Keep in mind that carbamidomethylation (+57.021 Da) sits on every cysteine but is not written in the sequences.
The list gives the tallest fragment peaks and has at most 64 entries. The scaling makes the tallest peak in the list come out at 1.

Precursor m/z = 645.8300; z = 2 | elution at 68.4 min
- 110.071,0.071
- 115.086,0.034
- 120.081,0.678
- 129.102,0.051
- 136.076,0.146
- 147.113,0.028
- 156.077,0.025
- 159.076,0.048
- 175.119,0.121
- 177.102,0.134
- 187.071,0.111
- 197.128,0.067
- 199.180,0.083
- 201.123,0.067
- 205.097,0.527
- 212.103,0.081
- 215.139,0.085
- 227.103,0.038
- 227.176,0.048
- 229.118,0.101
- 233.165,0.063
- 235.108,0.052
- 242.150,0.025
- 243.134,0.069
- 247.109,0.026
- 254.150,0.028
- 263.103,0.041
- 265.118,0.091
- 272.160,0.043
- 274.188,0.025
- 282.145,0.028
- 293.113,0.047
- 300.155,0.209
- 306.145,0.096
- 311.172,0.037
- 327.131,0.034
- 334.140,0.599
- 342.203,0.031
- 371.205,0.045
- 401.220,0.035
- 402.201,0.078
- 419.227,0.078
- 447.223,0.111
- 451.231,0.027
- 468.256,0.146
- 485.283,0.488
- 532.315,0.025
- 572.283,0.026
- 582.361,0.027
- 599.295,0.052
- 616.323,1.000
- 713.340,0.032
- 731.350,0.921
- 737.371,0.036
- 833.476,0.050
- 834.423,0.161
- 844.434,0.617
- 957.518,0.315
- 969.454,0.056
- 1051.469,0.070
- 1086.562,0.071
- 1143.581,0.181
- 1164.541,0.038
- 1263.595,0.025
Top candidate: FGELLDMPNVR
Confidence in the match: confident
Formula: C57H91N15O17S; Mass error: +1.3 ppm; Organism: Homo sapiens; Neutral mass: 1289.645 Da; Order not shown by the fragments: P8-N9
Marked peaks:
m/z 175.119: y1
m/z 274.188: y2
m/z 485.283: y4
m/z 616.323: y5
m/z 731.350: y6
m/z 844.434: y7
m/z 957.518: y8
m/z 1086.562: y9
m/z 1143.581: y10
m/z 205.097: b2
m/z 334.140: b3
m/z 447.223: b4
m/z 371.205: y3-NH3
m/z 468.256: y4-NH3
m/z 599.295: y5-NH3
m/z 300.155: y5-NH3²⁺
m/z 713.340: y6-H2O
m/z 177.102: a2
m/z 306.145: a3
m/z 419.227: a4
m/z 159.076: int(GE-CO)
m/z 187.071: int(GE)
m/z 199.180: int(LL-CO)
m/z 201.123: int(LD-CO)
m/z 212.103: int(PN)
m/z 215.139: int(EL-CO)
m/z 227.176: int(LL)
m/z 229.118: int(LD)
m/z 243.134: int(EL)
m/z 311.172: int(PNV)
m/z 342.203: int(LLD)
m/z 120.081: immonium F

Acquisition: In terms of species, the sample is from Homo sapiens. Recorded for this sample: clinical group: histologically normal; time: adult; material: B cells; extract: basic reversed-phase peptide fractionation; method: basic reversed-phase fractionation, LTQ Orbitrap Elite; fraction: 20. Fragment ions were generated by HCD.